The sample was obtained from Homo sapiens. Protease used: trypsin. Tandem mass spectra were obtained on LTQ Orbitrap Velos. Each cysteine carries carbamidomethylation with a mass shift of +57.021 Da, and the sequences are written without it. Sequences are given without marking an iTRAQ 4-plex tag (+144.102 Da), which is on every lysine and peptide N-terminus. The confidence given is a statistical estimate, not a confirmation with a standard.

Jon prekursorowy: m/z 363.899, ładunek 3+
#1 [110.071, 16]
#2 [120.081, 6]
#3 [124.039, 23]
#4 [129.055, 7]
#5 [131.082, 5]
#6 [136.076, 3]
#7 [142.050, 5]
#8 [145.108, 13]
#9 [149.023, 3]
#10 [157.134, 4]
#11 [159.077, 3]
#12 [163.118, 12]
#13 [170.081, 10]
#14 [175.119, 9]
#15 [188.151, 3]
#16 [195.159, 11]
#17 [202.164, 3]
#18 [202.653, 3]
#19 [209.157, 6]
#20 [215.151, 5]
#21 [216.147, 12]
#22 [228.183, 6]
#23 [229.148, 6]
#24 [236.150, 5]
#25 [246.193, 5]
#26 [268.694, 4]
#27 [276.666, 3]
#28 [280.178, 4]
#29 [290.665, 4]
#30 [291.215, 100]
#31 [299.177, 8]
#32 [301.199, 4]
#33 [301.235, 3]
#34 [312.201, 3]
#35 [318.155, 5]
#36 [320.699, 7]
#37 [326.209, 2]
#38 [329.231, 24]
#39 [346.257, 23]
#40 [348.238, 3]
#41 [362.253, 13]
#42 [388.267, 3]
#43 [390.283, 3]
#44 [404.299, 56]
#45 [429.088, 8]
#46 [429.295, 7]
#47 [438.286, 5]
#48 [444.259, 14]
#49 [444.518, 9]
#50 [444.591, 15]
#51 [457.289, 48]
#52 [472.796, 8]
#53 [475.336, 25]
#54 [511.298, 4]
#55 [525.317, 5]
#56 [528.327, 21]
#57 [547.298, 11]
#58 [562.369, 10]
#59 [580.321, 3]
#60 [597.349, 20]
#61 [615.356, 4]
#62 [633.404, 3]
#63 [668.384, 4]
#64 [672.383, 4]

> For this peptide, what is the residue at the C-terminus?
Lysine, i.e. K.

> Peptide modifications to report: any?
Nope.

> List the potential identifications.
ALQASALK
Conf.: 99%

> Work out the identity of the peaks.
y1	291.215
y2	404.299
b3	457.289
y3	475.336
b2	329.231
b4	528.327
b5-H2O	597.349
cleaved tag	145.108
b1	216.147
y4	562.369
a3	429.295
int(AS-CO)	131.082
b6-H2O	668.384
b4-NH3	511.298
b5	615.356
int(AS)	159.077
a1	188.151
y2²⁺	202.653
a2	301.235
y5	633.404

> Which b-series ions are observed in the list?
b1, b2, b3, b4 and b5.